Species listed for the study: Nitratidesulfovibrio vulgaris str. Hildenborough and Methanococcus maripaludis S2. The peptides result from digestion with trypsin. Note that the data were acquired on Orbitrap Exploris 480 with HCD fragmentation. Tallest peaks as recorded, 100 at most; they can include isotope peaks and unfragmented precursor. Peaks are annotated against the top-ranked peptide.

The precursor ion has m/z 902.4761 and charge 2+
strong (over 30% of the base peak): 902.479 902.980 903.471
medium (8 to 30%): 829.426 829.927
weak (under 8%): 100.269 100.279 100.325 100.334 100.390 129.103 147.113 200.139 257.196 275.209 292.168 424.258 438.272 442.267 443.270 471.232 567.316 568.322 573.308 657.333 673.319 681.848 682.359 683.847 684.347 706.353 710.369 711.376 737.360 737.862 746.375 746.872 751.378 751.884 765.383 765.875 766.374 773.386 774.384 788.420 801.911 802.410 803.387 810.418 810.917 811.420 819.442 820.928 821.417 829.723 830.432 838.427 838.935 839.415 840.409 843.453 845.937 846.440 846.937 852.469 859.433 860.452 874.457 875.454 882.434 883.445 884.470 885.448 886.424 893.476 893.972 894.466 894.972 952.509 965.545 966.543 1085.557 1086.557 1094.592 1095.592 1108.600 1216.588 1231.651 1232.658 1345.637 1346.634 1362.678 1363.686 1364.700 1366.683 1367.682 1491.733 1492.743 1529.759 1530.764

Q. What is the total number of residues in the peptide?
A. Peptide length = 14 residues.

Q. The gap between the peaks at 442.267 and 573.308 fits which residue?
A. The separation is 131.041, consistent with methionine (M) at residue mass 131.040.

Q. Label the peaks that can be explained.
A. 147.113 (y1); 275.209 (y2); 438.272 (y3); 567.316 (y4); 852.469 (y6); 965.545 (y7); 1094.592 (y8); 1231.651 (y9); 1362.678 (y10); 681.848 (y10^2+); 1491.733 (y11); 746.375 (y11^2+); 810.418 (y12^2+); 845.937 (y13^2+); 442.267 (b4); 573.308 (b5); 710.369 (b6); 839.415 (b7); 952.509 (b8); 1108.600 (b9); 1366.683 (b11); 683.847 (b11^2+); 1529.759 (b12); 765.383 (b12^2+); 829.426 (b13^2+); 129.103 (y1-H2O); 257.196 (y2-H2O); 737.360 (y11-H2O^2+); 801.911 (y12-NH3^2+); 424.258 (b4-H2O); 811.420 (a7); 893.476 (parent-H2O^2+); 893.972 (parent-NH3^2+); 902.479 (parent^2+); 200.139 (internal AK); 292.168 (internal YK); 443.270 (b4 iso1); 568.322 (y4 iso1); 684.347 (b11^2+ iso1); 711.376 (b6 iso1); 737.862 (y11-H2O^2+ iso1); 746.872 (y11^2+ iso1); 802.410 (y12-NH3^2+ iso1); 810.917 (y12^2+ iso1); 829.927 (b13^2+ iso1); 830.432 (b13^2+ iso2); 846.440 (y13^2+ iso1); 846.937 (y13^2+ iso2); 894.466 (parent-NH3^2+ iso1); 894.972 (parent-NH3^2+ iso2); 902.980 (parent^2+ iso1); 966.543 (y7 iso1); 1095.592 (y8 iso1); 1232.658 (y9 iso1); 1363.686 (y10 iso1); 1364.700 (y10 iso2); 1367.682 (b11 iso1); 1492.743 (y11 iso1); 1530.764 (b12 iso1)

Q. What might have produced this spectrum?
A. {"IAKEMHEIREEYKK": "high, 99%"}